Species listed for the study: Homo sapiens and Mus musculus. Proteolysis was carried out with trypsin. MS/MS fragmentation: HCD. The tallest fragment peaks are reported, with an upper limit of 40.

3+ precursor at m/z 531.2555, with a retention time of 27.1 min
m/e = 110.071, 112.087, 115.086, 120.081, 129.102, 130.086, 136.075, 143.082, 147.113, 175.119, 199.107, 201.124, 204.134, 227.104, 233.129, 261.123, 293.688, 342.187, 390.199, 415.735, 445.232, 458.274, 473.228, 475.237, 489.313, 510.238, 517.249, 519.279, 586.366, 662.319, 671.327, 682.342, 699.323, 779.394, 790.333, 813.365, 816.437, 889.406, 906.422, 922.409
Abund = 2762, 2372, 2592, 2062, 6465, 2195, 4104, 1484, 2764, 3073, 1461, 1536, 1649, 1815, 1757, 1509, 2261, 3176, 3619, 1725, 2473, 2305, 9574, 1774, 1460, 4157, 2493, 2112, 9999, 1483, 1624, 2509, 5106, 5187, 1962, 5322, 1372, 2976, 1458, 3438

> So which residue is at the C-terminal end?
That is lysine (K).

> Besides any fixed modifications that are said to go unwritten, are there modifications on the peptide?
Negative.

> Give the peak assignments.
112.087 imm. R-17; 129.102 y1-18; 130.086 y1-17; 136.075 imm. Y; 147.113 y1; 204.134 y2; 342.187 b3; 390.199 y7^2; 445.232 a4; 473.228 b4; 519.279 y5; 671.327 a6; 682.342 y6; 699.323 b6; 779.394 y7; 813.365 b7

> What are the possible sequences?
RGQMPENPYSEVGK
Confidence: high
Runners-up: none

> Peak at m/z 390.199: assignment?
m/z 390.199, ion y7^2, the last 7 residues (PYSEVGK), charge 2+.

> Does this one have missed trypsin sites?
Cleavage was missed after R1, for a total of 1.